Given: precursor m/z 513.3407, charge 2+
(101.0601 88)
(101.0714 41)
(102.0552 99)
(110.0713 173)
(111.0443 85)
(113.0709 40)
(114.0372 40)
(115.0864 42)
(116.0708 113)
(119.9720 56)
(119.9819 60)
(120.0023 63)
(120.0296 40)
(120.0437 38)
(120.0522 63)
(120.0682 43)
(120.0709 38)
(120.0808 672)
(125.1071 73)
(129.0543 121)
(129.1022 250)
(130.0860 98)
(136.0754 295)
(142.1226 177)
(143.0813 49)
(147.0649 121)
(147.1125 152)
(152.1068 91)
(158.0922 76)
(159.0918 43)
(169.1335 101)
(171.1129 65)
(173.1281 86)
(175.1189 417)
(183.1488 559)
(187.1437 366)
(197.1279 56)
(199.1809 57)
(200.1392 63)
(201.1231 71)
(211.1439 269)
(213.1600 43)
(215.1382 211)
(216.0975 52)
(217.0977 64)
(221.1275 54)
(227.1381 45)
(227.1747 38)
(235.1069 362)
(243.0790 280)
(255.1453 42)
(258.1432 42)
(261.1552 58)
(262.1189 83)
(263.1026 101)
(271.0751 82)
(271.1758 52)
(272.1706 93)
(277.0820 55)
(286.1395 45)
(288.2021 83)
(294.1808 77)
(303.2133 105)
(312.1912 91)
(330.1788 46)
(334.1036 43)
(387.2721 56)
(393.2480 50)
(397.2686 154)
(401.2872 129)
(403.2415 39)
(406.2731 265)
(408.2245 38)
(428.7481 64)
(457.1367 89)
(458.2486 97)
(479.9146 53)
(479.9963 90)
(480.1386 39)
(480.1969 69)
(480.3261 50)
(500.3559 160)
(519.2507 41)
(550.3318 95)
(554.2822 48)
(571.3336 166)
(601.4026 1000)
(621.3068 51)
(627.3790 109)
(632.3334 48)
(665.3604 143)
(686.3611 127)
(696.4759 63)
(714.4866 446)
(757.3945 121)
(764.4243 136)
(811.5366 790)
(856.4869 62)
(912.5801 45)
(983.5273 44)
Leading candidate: LTPLTVLLR, almost certain, 99%
Formula: C48H88N12O12
Monoisotopic mass: 1024.6645 Da
Backbone bonds with an ion: 8 of 8
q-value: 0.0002
Organism: Homo sapiens
Residues whose order the peaks leave open: none
Annotation: y5+ 601.4026, y7+ 811.5366, y6+ 714.4866, y1+ 175.1189, a2+ 187.1437, y7++ 406.2731, b2+ 215.1382, y4+ 500.3559, y7-H2O++ 397.2686, y3+ 401.2872, b3+ 312.1912, y2+ 288.2021, b3-H2O+ 294.1808, y1-NH3+ 158.0922, y6-H2O+ 696.4759, b2-H2O+ 197.1279, y2-NH3+ 271.1758, y8+ 912.5801

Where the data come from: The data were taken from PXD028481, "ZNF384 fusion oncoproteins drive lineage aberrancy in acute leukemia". In terms of species, the sample is from Homo sapiens. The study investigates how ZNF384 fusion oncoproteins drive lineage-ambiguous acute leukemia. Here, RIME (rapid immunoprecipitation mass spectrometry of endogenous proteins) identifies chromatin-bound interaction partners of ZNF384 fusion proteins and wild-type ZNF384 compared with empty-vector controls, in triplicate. Experimental condition: extract: RIME chromatin immunoprecipitation. The peptides come from proteins digested with trypsin. Instrument and fragmentation method: Q Exactive, HCD.